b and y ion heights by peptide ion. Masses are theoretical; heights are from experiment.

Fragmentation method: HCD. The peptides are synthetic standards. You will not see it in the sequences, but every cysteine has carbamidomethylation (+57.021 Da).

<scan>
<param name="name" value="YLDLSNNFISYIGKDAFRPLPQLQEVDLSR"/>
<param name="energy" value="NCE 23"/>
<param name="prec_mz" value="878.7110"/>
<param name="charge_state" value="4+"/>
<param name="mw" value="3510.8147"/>
<ions>
  <p moz="175.119" rel_int="31" label="y1"/>
  <p moz="277.155" rel_int="430" label="b2"/>
  <p moz="375.235" rel_int="51" label="y3"/>
  <p moz="392.182" rel_int="517" label="b3"/>
  <p moz="480.261" rel_int="9" label="y8(2+)"/>
  <p moz="490.262" rel_int="21" label="y4"/>
  <p moz="505.266" rel_int="73" label="b4"/>
  <p moz="589.330" rel_int="25" label="y5"/>
  <p moz="592.298" rel_int="35" label="b5"/>
  <p moz="592.817" rel_int="31" label="y10(2+)"/>
  <p moz="690.376" rel_int="24" label="y18(3+)"/>
  <p moz="706.693" rel_int="24" label="b18(3+)"/>
  <p moz="718.373" rel_int="43" label="y6"/>
  <p moz="775.936" rel_int="10" label="y13(2+)"/>
  <p moz="809.090" rel_int="12" label="b21(3+)"/>
  <p moz="811.436" rel_int="70" label="y21(3+)"/>
  <p moz="820.384" rel_int="11" label="b7"/>
  <p moz="846.432" rel_int="41" label="y7"/>
  <p moz="849.131" rel_int="31" label="y22(3+)"/>
  <p moz="849.470" rel_int="82" label="y14(2+)"/>
  <p moz="884.989" rel_int="61" label="y15(2+)"/>
  <p moz="889.471" rel_int="13" label="b23(3+)"/>
  <p moz="898.153" rel_int="35" label="y23(3+)"/>
  <p moz="932.157" rel_int="13" label="b24(3+)"/>
  <p moz="936.168" rel_int="93" label="y24(3+)"/>
  <p moz="942.502" rel_int="77" label="y16(2+)"/>
  <p moz="959.516" rel_int="12" label="y8"/>
  <p moz="967.452" rel_int="10" label="b8"/>
  <p moz="974.182" rel_int="173" label="y25(3+)"/>
  <p moz="975.171" rel_int="203" label="b25(3+)"/>
  <p moz="1003.193" rel_int="598" label="y26(3+)"/>
  <p moz="1006.550" rel_int="32" label="y17(2+)"/>
  <p moz="1035.061" rel_int="134" label="y18(2+)"/>
  <p moz="1040.887" rel_int="255" label="y27(3+)"/>
  <p moz="1046.536" rel_int="11" label="b27(3+)"/>
  <p moz="1059.536" rel_int="49" label="b18(2+)"/>
  <p moz="1079.230" rel_int="999" label="y28(3+)"/>
  <p moz="1087.574" rel_int="12" label="y9"/>
  <p moz="1091.603" rel_int="52" label="y19(2+)"/>
  <p moz="1108.063" rel_int="10" label="b19(2+)"/>
  <p moz="1116.924" rel_int="68" label="y29(3+)"/>
  <p moz="1167.568" rel_int="10" label="b10"/>
  <p moz="1173.134" rel_int="32" label="y20(2+)"/>
  <p moz="1184.627" rel_int="24" label="y10"/>
  <p moz="1216.650" rel_int="110" label="y21(2+)"/>
  <p moz="1273.192" rel_int="47" label="y22(2+)"/>
  <p moz="1346.726" rel_int="14" label="y23(2+)"/>
  <p moz="1403.748" rel_int="23" label="y24(2+)"/>
</ions>
</scan>

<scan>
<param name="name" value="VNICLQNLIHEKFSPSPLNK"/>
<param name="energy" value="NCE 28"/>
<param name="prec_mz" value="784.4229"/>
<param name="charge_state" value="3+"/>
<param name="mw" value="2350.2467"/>
<ions>
  <p moz="147.113" rel_int="43" label="y1"/>
  <p moz="214.119" rel_int="999" label="b2"/>
  <p moz="261.156" rel_int="76" label="y2"/>
  <p moz="327.203" rel_int="230" label="b3"/>
  <p moz="471.293" rel_int="105" label="y4"/>
  <p moz="487.233" rel_int="72" label="b4"/>
  <p moz="509.290" rel_int="24" label="y9(2+)"/>
  <p moz="558.325" rel_int="12" label="y5"/>
  <p moz="573.811" rel_int="28" label="y10(2+)"/>
  <p moz="600.317" rel_int="36" label="b5"/>
  <p moz="642.341" rel_int="131" label="y11(2+)"/>
  <p moz="655.377" rel_int="135" label="y6"/>
  <p moz="698.883" rel_int="98" label="y12(2+)"/>
  <p moz="728.376" rel_int="27" label="b6"/>
  <p moz="731.895" rel_int="17" label="b12(2+)"/>
  <p moz="742.409" rel_int="137" label="y7"/>
  <p moz="755.425" rel_int="89" label="y13(2+)"/>
  <p moz="805.430" rel_int="20" label="b13(2+)"/>
  <p moz="812.446" rel_int="160" label="y14(2+)"/>
  <p moz="848.946" rel_int="17" label="b14(2+)"/>
  <p moz="876.476" rel_int="257" label="y15(2+)"/>
  <p moz="889.478" rel_int="103" label="y8"/>
  <p moz="933.018" rel_int="449" label="y16(2+)"/>
  <p moz="940.988" rel_int="33" label="b16(2+)"/>
  <p moz="955.503" rel_int="16" label="b8"/>
  <p moz="1013.033" rel_int="961" label="y17(2+)"/>
  <p moz="1017.573" rel_int="47" label="y9"/>
  <p moz="1046.056" rel_int="19" label="b18(2+)"/>
  <p moz="1069.575" rel_int="507" label="y18(2+)"/>
  <p moz="1126.596" rel_int="94" label="y19(2+)"/>
  <p moz="1146.615" rel_int="39" label="y10"/>
  <p moz="1283.674" rel_int="66" label="y11"/>
  <p moz="1396.758" rel_int="23" label="y12"/>
</ions>
</scan>

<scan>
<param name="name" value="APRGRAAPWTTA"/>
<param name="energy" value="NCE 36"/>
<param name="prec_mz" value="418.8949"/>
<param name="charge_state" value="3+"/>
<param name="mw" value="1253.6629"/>
<ions>
  <p moz="169.097" rel_int="97" label="b2"/>
  <p moz="191.103" rel_int="960" label="y2"/>
  <p moz="269.664" rel_int="309" label="b5(2+)"/>
  <p moz="305.183" rel_int="274" label="b6(2+)"/>
  <p moz="325.198" rel_int="93" label="b3"/>
  <p moz="340.701" rel_int="999" label="b7(2+)"/>
  <p moz="389.228" rel_int="583" label="b8(2+)"/>
  <p moz="482.267" rel_int="764" label="b9(2+)"/>
  <p moz="532.791" rel_int="227" label="b10(2+)"/>
  <p moz="592.320" rel_int="409" label="y11(2+)"/>
  <p moz="777.448" rel_int="161" label="b8"/>
</ions>
</scan>

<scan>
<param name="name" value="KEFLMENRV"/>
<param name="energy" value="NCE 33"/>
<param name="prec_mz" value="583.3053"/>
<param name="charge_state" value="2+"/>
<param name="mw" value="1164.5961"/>
<ions>
  <p moz="118.086" rel_int="5" label="y1"/>
  <p moz="258.145" rel_int="128" label="b2"/>
  <p moz="274.187" rel_int="23" label="y2"/>
  <p moz="324.660" rel_int="3" label="y5(2+)"/>
  <p moz="381.202" rel_int="5" label="y6(2+)"/>
  <p moz="388.230" rel_int="222" label="y3"/>
  <p moz="405.213" rel_int="98" label="b3"/>
  <p moz="454.737" rel_int="5" label="y7(2+)"/>
  <p moz="517.273" rel_int="191" label="y4"/>
  <p moz="518.297" rel_int="62" label="b4"/>
  <p moz="524.766" rel_int="38" label="b8(2+)"/>
  <p moz="648.313" rel_int="534" label="y5"/>
  <p moz="761.397" rel_int="453" label="y6"/>
  <p moz="778.380" rel_int="14" label="b6"/>
  <p moz="908.466" rel_int="999" label="y7"/>
  <p moz="1037.508" rel_int="685" label="y8"/>
</ions>
</scan>

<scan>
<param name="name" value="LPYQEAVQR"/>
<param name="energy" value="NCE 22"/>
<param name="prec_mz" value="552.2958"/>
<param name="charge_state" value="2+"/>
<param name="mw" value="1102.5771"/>
<ions>
  <p moz="175.119" rel_int="33" label="y1"/>
  <p moz="211.144" rel_int="105" label="b2"/>
  <p moz="303.178" rel_int="32" label="y2"/>
  <p moz="365.696" rel_int="6" label="y6(2+)"/>
  <p moz="374.207" rel_int="46" label="b3"/>
  <p moz="402.246" rel_int="26" label="y3"/>
  <p moz="447.227" rel_int="182" label="y7(2+)"/>
  <p moz="473.283" rel_int="61" label="y4"/>
  <p moz="495.754" rel_int="999" label="y8(2+)"/>
  <p moz="502.266" rel_int="40" label="b4"/>
  <p moz="602.326" rel_int="120" label="y5"/>
  <p moz="631.309" rel_int="29" label="b5"/>
  <p moz="702.346" rel_int="14" label="b6"/>
  <p moz="730.384" rel_int="102" label="y6"/>
  <p moz="801.414" rel_int="14" label="b7"/>
  <p moz="893.448" rel_int="164" label="y7"/>
  <p moz="990.500" rel_int="39" label="y8"/>
</ions>
</scan>

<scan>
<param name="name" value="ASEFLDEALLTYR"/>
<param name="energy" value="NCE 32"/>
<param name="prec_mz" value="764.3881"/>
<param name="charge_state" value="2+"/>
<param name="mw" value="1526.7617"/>
<ions>
  <p moz="159.076" rel_int="102" label="b2"/>
  <p moz="175.119" rel_int="79" label="y1"/>
  <p moz="288.119" rel_int="212" label="b3"/>
  <p moz="338.182" rel_int="99" label="y2"/>
  <p moz="435.187" rel_int="115" label="b4"/>
  <p moz="439.230" rel_int="232" label="y3"/>
  <p moz="548.271" rel_int="27" label="b5"/>
  <p moz="552.314" rel_int="250" label="y4"/>
  <p moz="663.298" rel_int="11" label="b6"/>
  <p moz="665.398" rel_int="227" label="y5"/>
  <p moz="736.435" rel_int="301" label="y6"/>
  <p moz="792.341" rel_int="17" label="b7"/>
  <p moz="863.378" rel_int="21" label="b8"/>
  <p moz="865.478" rel_int="341" label="y7"/>
  <p moz="976.462" rel_int="6" label="b9"/>
  <p moz="980.505" rel_int="999" label="y8"/>
  <p moz="1093.589" rel_int="599" label="y9"/>
  <p moz="1240.657" rel_int="299" label="y10"/>
  <p moz="1369.700" rel_int="44" label="y11"/>
  <p moz="1456.732" rel_int="7" label="y12"/>
</ions>
</scan>

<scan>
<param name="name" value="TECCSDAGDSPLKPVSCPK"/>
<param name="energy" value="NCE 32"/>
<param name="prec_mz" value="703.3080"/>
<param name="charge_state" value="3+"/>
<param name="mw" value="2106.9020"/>
<ions>
  <p moz="147.113" rel_int="61" label="y1"/>
  <p moz="231.098" rel_int="506" label="b2"/>
  <p moz="244.166" rel_int="352" label="y2"/>
  <p moz="344.178" rel_int="39" label="y6(2+)"/>
  <p moz="391.128" rel_int="118" label="b3"/>
  <p moz="404.196" rel_int="84" label="y3"/>
  <p moz="408.226" rel_int="26" label="y7(2+)"/>
  <p moz="491.228" rel_int="120" label="y4"/>
  <p moz="513.294" rel_int="85" label="y9(2+)"/>
  <p moz="556.810" rel_int="285" label="y10(2+)"/>
  <p moz="590.297" rel_int="48" label="y5"/>
  <p moz="614.324" rel_int="44" label="y11(2+)"/>
  <p moz="642.834" rel_int="298" label="y12(2+)"/>
  <p moz="678.353" rel_int="376" label="y13(2+)"/>
  <p moz="687.349" rel_int="999" label="y6"/>
  <p moz="735.867" rel_int="332" label="y14(2+)"/>
  <p moz="779.383" rel_int="854" label="y15(2+)"/>
  <p moz="815.444" rel_int="128" label="y7"/>
  <p moz="859.398" rel_int="549" label="y16(2+)"/>
  <p moz="928.528" rel_int="33" label="y8"/>
  <p moz="939.413" rel_int="660" label="y17(2+)"/>
  <p moz="1003.934" rel_int="47" label="y18(2+)"/>
  <p moz="1025.581" rel_int="210" label="y9"/>
  <p moz="1112.613" rel_int="159" label="y10"/>
  <p moz="1227.640" rel_int="36" label="y11"/>
  <p moz="1284.662" rel_int="90" label="y12"/>
  <p moz="1355.699" rel_int="38" label="y13"/>
  <p moz="1470.726" rel_int="28" label="y14"/>
  <p moz="1557.758" rel_int="31" label="y15"/>
</ions>
</scan>

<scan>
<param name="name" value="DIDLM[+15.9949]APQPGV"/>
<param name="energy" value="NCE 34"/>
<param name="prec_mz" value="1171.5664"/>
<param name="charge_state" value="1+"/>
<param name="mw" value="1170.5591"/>
<ions>
  <p moz="118.086" rel_int="3" label="y1"/>
  <p moz="175.108" rel_int="53" label="y2"/>
  <p moz="229.118" rel_int="51" label="b2"/>
  <p moz="272.160" rel_int="999" label="y3"/>
  <p moz="344.145" rel_int="220" label="b3"/>
  <p moz="400.219" rel_int="27" label="y4"/>
  <p moz="457.229" rel_int="143" label="b4"/>
  <p moz="497.272" rel_int="199" label="y5"/>
  <p moz="568.309" rel_int="107" label="y6"/>
  <p moz="604.265" rel_int="125" label="b5"/>
  <p moz="675.302" rel_int="124" label="b6"/>
  <p moz="715.344" rel_int="6" label="y7"/>
  <p moz="772.355" rel_int="12" label="b7"/>
  <p moz="900.413" rel_int="10" label="b8"/>
  <p moz="1054.487" rel_int="2" label="b10"/>
</ions>
</scan>

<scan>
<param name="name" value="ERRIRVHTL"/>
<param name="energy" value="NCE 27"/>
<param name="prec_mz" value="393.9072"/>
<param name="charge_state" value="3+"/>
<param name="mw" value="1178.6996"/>
<ions>
  <p moz="132.102" rel_int="344" label="y1"/>
  <p moz="221.630" rel_int="256" label="b3(2+)"/>
  <p moz="233.150" rel_int="648" label="y2"/>
  <p moz="313.193" rel_int="61" label="y5(2+)"/>
  <p moz="405.756" rel_int="191" label="b6(2+)"/>
  <p moz="447.785" rel_int="121" label="y7(2+)"/>
  <p moz="474.286" rel_int="999" label="b7(2+)"/>
  <p moz="524.810" rel_int="634" label="b8(2+)"/>
  <p moz="738.462" rel_int="117" label="y6"/>
</ions>
</scan>